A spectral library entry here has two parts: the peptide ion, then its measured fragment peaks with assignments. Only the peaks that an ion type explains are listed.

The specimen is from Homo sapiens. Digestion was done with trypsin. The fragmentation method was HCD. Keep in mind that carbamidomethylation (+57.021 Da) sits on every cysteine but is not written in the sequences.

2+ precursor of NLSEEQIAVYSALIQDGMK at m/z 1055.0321
m/z = 129.102, intensity = 5, assignment = y_1-H2O
m/z = 136.075, intensity = 4, assignment = Imm-Y
m/z = 147.112, intensity = 4, assignment = y_1
m/z = 200.139, intensity = 37, assignment = a_2
m/z = 211.107, intensity = 4, assignment = b_2-NH3
m/z = 217.082, intensity = 10, assignment = internal SE
m/z = 228.134, intensity = 45, assignment = b_2
m/z = 258.108, intensity = 14, assignment = internal EQ
m/z = 297.155, intensity = 13, assignment = b_3-H2O
m/z = 315.166, intensity = 9, assignment = b_3
m/z = 328.113, intensity = 5, assignment = internal SEE-H2O
m/z = 335.173, intensity = 21, assignment = y_3
m/z = 346.124, intensity = 17, assignment = internal SEE
m/z = 426.198, intensity = 15, assignment = b_4-H2O
m/z = 444.208, intensity = 9, assignment = b_4
m/z = 450.201, intensity = 25, assignment = y_4
m/z = 474.184, intensity = 18, assignment = internal SEEQ
m/z = 555.242, intensity = 4, assignment = b_5-H2O
m/z = 556.226, intensity = 5, assignment = b_5-NH3
m/z = 560.248, intensity = 7, assignment = y_5-H2O
m/z = 561.234, intensity = 17, assignment = y_5-NH3
m/z = 573.250, intensity = 16, assignment = b_5
m/z = 578.257, intensity = 38, assignment = y_5
m/z = 683.294, intensity = 4, assignment = b_6-H2O
m/z = 684.288, intensity = 12, assignment = b_6-NH3
m/z = 691.343, intensity = 36, assignment = y_6
m/z = 701.312, intensity = 25, assignment = b_6
m/z = 797.370, intensity = 11, assignment = b_7-NH3
m/z = 804.432, intensity = 23, assignment = y_7
m/z = 814.392, intensity = 25, assignment = b_7
m/z = 868.406, intensity = 14, assignment = b_8-NH3
m/z = 875.462, intensity = 26, assignment = y_8
m/z = 885.432, intensity = 17, assignment = b_8
m/z = 962.496, intensity = 52, assignment = y_9
m/z = 967.479, intensity = 11, assignment = b_9-NH3
m/z = 984.491, intensity = 10, assignment = b_9
m/z = 1125.560, intensity = 100, assignment = y_10
m/z = 1224.627, intensity = 37, assignment = y_11
m/z = 1277.654, intensity = 5, assignment = y_12-H2O
m/z = 1295.664, intensity = 90, assignment = y_12
m/z = 1408.750, intensity = 26, assignment = y_13
m/z = 1519.767, intensity = 5, assignment = y_14-NH3
m/z = 1536.809, intensity = 9, assignment = y_14
m/z = 1665.838, intensity = 4, assignment = y_15
Certainty: very strong

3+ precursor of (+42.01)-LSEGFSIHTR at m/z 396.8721
m/z = 102.055, intensity = 6, assignment = Imm-E
m/z = 110.071, intensity = 32, assignment = Imm-H
m/z = 120.081, intensity = 40, assignment = Imm-F
m/z = 128.107, intensity = 100, assignment = a_1
m/z = 173.129, intensity = 5, assignment = internal SI-CO
m/z = 175.119, intensity = 15, assignment = y_1
m/z = 189.087, intensity = 23, assignment = internal SE-CO
m/z = 201.123, intensity = 6, assignment = internal SI
m/z = 207.116, intensity = 10, assignment = y_3(2+)
m/z = 215.139, intensity = 8, assignment = a_2
m/z = 217.082, intensity = 13, assignment = internal SE
m/z = 225.123, intensity = 5, assignment = b_2-H2O
m/z = 243.135, intensity = 5, assignment = b_2
m/z = 263.659, intensity = 4, assignment = y_4(2+)
m/z = 274.103, intensity = 10, assignment = internal SEG
m/z = 276.167, intensity = 16, assignment = y_2
m/z = 307.173, intensity = 5, assignment = y_5(2+)
m/z = 380.710, intensity = 4, assignment = y_6(2+)
m/z = 400.215, intensity = 3, assignment = y_7-H2O(2+)
m/z = 409.221, intensity = 9, assignment = y_7(2+)
m/z = 413.226, intensity = 41, assignment = y_3
m/z = 429.201, intensity = 4, assignment = b_4
m/z = 464.736, intensity = 10, assignment = y_8-H2O(2+)
m/z = 517.258, intensity = 3, assignment = y_9(2+)
m/z = 613.341, intensity = 38, assignment = y_5
m/z = 760.410, intensity = 9, assignment = y_6
m/z = 817.432, intensity = 43, assignment = y_7
Certainty: very strong